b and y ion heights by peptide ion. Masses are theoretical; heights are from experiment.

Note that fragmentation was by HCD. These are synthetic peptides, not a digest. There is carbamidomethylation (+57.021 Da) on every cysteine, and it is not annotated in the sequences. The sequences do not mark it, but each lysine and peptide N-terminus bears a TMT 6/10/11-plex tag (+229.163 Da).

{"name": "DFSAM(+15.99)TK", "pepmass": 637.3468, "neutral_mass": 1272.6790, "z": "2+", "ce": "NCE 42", "mz": [345.197,376.276,477.323,492.266,579.298,624.359,650.335,695.396,782.428,797.370,929.496], "intensity": [939,999,330,280,380,10,330,20,10,20,10], "assignment": ["b1","y1","y2","b2","b3","y3","b4","y4","y5","b5","y6"]}

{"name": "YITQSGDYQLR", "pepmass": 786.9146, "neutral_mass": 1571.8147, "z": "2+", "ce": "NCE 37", "mz": [175.119,288.203,393.234,416.262,506.318,579.325,607.365,694.352,735.424,751.373,822.456,838.405,879.477,966.464,994.504,1067.512,1157.568,1180.596,1285.626,1398.710], "intensity": [698,96,842,84,397,999,253,36,180,96,84,156,84,84,710,397,120,361,120,108], "assignment": ["y1","y2","b1","y3","b2","y4","b3","y5","b4","y6","b5","y7","b6","y8","b7","y9","b8","y10","b9","b10"]}

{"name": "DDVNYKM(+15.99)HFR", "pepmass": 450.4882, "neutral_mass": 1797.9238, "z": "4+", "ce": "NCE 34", "mz": [175.119,230.127,303.644,322.187,345.197,376.206,414.220,447.243,459.246,460.224,482.273,542.278,559.292,563.805,597.332,606.282,620.827,670.850,673.335,836.399], "intensity": [120,80,20,150,90,50,20,30,200,999,130,240,340,120,190,70,110,20,310,10], "assignment": ["y1","y3^2+","y4^2+","y2","b1","y6^3+","y7^3+","y8^3+","y3","b2","y5^2+","b9^3+","b3","y6^2+","b6^2+","y4","y7^2+","b7^2+","b4","b5"]}

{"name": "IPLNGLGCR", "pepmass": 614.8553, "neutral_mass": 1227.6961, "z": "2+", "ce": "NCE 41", "mz": [175.119,335.150,343.254,392.171,440.307,505.255,553.391,562.277,667.434,676.320,724.456,789.404,886.456], "intensity": [370,30,699,60,30,30,70,999,30,50,70,30,460], "assignment": ["y1","y2","b1","y3","b2","y4","b3","y5","b4","y6","b5","y7","y8"]}

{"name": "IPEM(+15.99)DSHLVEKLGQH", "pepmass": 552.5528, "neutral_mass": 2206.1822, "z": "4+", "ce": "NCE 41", "mz": [156.077,284.135,341.157,343.254,406.253,430.589,440.307,454.241,459.600,470.774,520.309,528.255,569.350,576.851,584.797,585.323,623.018,634.331,642.025,645.380,688.896,716.385,746.409,811.499,831.412,918.444,940.541,1039.610], "intensity": [999,20,60,689,20,50,20,40,10,50,100,110,280,110,40,60,20,10,20,30,20,20,20,20,80,70,30,30], "assignment": ["y1","y2","y3","b1","y5^2+","y9^3+","b2","y4","y10^3+","y6^2+","y7^2+","b7^2+","b3","y8^2+","b8^2+","b11^3+","b12^3+","b9^2+","b13^3+","y9^2+","y10^2+","b4","y11^2+","y5","b5","b6","y6","y7"]}

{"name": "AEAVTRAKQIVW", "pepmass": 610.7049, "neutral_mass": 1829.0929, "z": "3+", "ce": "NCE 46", "mz": [205.097,301.207,304.166,429.256,430.250,501.287,565.356,600.355,615.880,643.403,700.932,701.403,707.433,928.541,973.603,1129.704,1285.799], "intensity": [220,250,80,80,609,999,120,729,140,150,50,170,80,210,70,40,40], "assignment": ["y1","b1","y2","b6^2+","b2","b3","y7^2+","b4","y8^2+","b8^2+","y10^2+","b5","b9^2+","b7","y6","y7","b8"]}

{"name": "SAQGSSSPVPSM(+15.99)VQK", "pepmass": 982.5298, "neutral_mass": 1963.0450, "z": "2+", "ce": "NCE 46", "mz": [317.202,376.276,388.239,504.334,516.298,517.299,573.319,603.403,747.383,834.415,931.468,1030.537,1214.621], "intensity": [999,699,779,500,759,70,519,230,619,759,70,210,20], "assignment": ["b1","y1","b2","y2","b3","y7^2+","b4","y3","b6","b7","b8","b9","b11"]}

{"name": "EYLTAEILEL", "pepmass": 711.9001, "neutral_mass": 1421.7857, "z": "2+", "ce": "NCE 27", "mz": [132.102,261.145,374.229,635.360,736.408,807.445,936.488,1049.572,1162.656], "intensity": [20,110,90,60,110,140,999,689,300], "assignment": ["y1","y2","y3","b3","b4","b5","b6","b7","b8"]}

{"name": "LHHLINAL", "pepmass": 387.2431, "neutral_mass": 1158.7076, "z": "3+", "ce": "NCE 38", "mz": [132.102,203.139,240.660,309.190,343.254,365.732,422.274,479.295,480.313,617.372,730.456], "intensity": [180,30,20,849,160,290,50,90,999,260,20], "assignment": ["y1","y2","b2^2+","b3^2+","b1","b4^2+","b5^2+","b6^2+","b2","b3","b4"]}

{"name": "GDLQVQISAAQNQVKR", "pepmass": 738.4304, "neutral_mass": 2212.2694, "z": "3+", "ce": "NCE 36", "mz": [175.119,266.692,287.192,316.226,380.256,402.219,437.277,501.306,515.303,532.377,536.825,572.343,615.859,631.445,643.361,672.401,736.431,742.430,759.504,785.965,849.994,870.488,873.547,906.536,964.050,983.572,1001.605,1020.086,1070.604,1072.642,1141.641,1143.680,1212.679,1230.712,1340.737,1343.796,1471.854,1570.923,1681.907,1698.981], "intensity": [330,20,80,30,30,689,50,70,230,20,90,90,170,50,999,130,240,539,50,210,150,549,140,300,40,190,140,300,80,180,70,160,90,410,30,170,140,60,20,20], "assignment": ["y1","y2^2+","b1","y3^2+","y4^2+","b2","y5^2+","y6^2+","b3","y2","y7^2+","y8^2+","y9^2+","y3","b4","y10^2+","y11^2+","b5","y4","y12^2+","y13^2+","b6","y5","y14^2+","y15^2+","b7","y6","b15^2+","b8","y7","b9","y8","b10","y9","b11","y10","y11","y12","b14","y13"]}

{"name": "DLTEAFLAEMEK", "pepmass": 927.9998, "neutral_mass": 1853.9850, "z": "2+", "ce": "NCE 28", "mz": [345.197,376.276,458.281,505.318,559.329,636.359,688.371,759.409,765.401,836.439,906.477,949.523,1019.561,1090.598,1096.591,1167.628,1219.641,1296.671,1350.681,1397.718,1479.724,1510.802], "intensity": [709,879,549,370,410,569,719,719,480,709,999,569,509,280,400,340,290,160,80,230,110,110], "assignment": ["b1","y1","b2","y2","b3","y3","b4","b5","y4","y5","b6","y6","b7","b8","y7","y8","b9","y9","b10","y10","b11","y11"]}

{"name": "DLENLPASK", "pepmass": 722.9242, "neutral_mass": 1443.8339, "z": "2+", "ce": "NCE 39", "mz": [316.202,345.197,376.276,458.281,463.308,534.345,587.324,631.398,701.367,744.482,814.451,858.525,911.504,982.541,987.567,1069.573,1100.651], "intensity": [10,759,230,250,270,110,470,999,819,110,270,70,20,30,40,10,30], "assignment": ["y4^2+","b1","y1","b2","y2","y3","b3","y4","b4","y5","b5","y6","b6","b7","y7","b8","y8"]}